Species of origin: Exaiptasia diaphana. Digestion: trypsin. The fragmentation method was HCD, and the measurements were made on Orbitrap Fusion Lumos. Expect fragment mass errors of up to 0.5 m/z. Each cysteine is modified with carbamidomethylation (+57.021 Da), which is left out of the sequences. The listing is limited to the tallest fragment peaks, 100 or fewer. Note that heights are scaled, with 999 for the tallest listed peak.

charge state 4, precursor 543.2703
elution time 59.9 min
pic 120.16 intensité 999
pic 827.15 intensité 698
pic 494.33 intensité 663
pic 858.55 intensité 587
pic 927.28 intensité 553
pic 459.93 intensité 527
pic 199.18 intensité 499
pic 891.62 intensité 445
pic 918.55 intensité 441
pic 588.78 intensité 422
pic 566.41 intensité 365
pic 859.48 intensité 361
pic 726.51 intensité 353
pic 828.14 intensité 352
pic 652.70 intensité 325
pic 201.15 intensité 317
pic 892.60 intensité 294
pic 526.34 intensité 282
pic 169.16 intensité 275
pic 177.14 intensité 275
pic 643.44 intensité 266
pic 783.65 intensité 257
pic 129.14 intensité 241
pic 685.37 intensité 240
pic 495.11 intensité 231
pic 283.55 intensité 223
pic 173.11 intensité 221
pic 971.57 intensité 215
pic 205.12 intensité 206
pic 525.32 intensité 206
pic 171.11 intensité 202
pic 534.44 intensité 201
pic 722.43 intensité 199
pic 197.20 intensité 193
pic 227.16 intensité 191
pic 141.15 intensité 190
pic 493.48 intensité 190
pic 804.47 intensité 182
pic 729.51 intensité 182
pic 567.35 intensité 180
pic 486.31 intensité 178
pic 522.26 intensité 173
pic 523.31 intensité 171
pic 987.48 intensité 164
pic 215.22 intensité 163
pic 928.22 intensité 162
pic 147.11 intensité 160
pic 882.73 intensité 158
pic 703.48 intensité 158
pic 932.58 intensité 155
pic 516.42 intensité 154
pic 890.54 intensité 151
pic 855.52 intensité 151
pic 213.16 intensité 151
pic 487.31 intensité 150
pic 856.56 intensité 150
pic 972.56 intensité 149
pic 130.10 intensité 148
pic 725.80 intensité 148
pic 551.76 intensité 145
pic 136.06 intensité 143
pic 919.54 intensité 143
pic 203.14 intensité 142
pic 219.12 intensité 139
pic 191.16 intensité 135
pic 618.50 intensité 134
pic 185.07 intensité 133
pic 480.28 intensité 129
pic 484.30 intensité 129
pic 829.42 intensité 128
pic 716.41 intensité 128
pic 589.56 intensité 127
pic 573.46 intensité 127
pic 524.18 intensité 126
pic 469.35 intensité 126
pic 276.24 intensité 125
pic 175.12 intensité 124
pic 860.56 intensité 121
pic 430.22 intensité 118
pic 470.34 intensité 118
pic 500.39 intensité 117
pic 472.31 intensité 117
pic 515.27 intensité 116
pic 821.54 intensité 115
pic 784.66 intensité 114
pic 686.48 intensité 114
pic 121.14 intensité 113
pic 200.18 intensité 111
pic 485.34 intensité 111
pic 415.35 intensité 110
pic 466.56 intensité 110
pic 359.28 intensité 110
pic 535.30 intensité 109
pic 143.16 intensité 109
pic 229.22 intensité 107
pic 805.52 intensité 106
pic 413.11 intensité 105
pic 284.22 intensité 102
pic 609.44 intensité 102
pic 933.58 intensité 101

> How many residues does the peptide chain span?
Number of residues: 18.

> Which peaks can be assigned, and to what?
imm(F) 120.16; a2 143.16; b2 171.11; y1 175.12; y3 469.35; y4 566.41; y4 M+1 567.35; y10^2+ 652.70; y5 703.48; y12^2+ 783.65; y6 804.47; y6 M+1 805.52; y13^2+ 827.15; y14^2+ 891.62; y15^2+ 927.28; y7 932.58; y7 M+1 933.58

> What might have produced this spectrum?
1) LGFAESDFEEIKTHPFFR	very strong

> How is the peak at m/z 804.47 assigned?
m/z 804.47: y6, the last 6 residues (THPFFR), charge 1+.

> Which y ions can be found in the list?
y1, y3, y4, y5, y6, y7, y10, y12, y13, y14 and y15.